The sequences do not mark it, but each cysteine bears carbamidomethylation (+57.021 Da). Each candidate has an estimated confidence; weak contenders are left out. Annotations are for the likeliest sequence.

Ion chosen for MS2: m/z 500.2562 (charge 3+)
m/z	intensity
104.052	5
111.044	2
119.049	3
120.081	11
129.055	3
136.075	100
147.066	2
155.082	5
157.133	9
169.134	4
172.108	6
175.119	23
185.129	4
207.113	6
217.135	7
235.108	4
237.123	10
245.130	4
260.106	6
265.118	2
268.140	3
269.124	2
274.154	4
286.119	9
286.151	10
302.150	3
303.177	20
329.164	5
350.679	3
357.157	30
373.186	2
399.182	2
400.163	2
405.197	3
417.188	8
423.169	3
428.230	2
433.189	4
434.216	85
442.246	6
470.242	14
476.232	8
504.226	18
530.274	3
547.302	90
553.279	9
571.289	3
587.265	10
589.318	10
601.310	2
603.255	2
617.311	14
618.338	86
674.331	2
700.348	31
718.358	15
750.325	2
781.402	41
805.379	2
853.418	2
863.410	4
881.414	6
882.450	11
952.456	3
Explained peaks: 175.119 y1, 303.177 y2, 434.216 y3, 547.302 y4, 274.154 y4++, 618.338 y5, 781.402 y6, 882.450 y7, 245.130 b2, 302.150 b3, 433.189 b4, 504.226 b5, 617.311 b6, 718.358 b7, 881.414 b8, 952.456 b9, 286.151 y2-NH3, 417.188 y3-NH3, 530.274 y4-NH3, 601.310 y5-NH3, 700.348 b7-H2O, 863.410 b8-H2O, 217.135 a2, 405.197 a4, 476.232 a5, 589.318 a6, 155.082 int(PG), 157.133 int(AI-CO), 185.129 int(AI), 207.113 int(YA-CO), 235.108 int(YA), 237.123 int(TY-CO), 260.106 int(MQ), 265.118 int(TY), 286.119 int(PGM), 357.157 int(PGMA), 470.242 int(PGMAI), 571.289 int(PGMAIT), 104.052 imm. M, 120.081 imm. F, 136.075 imm. Y
Candidate: FPGMAITYALMQR
ID confidence: 0.99
Not ruled out: none found
Formula: C68H107N17O17S2 | Calculated mass: 1497.7472 Da | Organism: Sordaria macrospora | Neutral mass: 1497.747 Da

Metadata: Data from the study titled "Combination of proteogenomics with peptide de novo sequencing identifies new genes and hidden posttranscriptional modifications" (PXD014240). The material is from Sordaria macrospora. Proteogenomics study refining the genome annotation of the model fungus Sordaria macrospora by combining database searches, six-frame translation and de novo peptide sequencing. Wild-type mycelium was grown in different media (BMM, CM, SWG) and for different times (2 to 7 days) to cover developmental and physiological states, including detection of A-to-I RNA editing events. Conditions of this sample: strain: R19027 (wild type); genotype: wild type; genome: PRJNA391581; material: mycelium; time: 7 days; medium: BMM liquid medium; method: trypsin digestion, pH 8. Proteolysis: trypsin.